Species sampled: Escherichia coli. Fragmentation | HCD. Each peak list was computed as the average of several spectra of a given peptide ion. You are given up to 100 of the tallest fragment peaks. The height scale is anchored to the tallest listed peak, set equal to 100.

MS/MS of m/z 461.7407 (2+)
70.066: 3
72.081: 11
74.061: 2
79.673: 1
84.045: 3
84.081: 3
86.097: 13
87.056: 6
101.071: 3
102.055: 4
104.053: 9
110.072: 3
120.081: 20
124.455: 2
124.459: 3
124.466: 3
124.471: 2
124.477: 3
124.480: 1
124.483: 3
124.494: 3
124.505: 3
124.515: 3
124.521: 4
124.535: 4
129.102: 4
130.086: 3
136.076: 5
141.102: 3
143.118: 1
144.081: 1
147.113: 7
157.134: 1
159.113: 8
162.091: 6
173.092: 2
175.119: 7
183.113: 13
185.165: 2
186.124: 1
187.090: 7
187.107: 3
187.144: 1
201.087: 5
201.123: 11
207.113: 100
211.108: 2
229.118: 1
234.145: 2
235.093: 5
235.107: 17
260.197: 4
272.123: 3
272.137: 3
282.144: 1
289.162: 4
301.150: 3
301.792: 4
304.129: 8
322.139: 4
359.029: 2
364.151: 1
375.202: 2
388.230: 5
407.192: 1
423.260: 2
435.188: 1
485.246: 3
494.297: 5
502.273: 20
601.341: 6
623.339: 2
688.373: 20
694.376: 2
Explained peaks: 175.119 y1, 289.162 y2, 388.230 y3, 502.273 y4, 601.341 y5, 688.373 y6, 235.107 b2, 322.139 b3, 272.137 y2-NH3, 485.246 y4-NH3, 304.129 b3-H2O, 207.113 a2, 159.113 int SV-CO, 187.107 int SV, 301.150 int SVN, 72.081 imm. V, 87.056 imm. N, 120.081 imm. F
Peptide matches: {"SFSVNVNR": "very high"}
PTMs: none
Chemical formula: C39H63N13O13
Calculated monoisotopic mass: 921.4668 Da
Explained intensity: 57%
Taxon: Escherichia coli
Order not fixed by the main ion series: S1-F2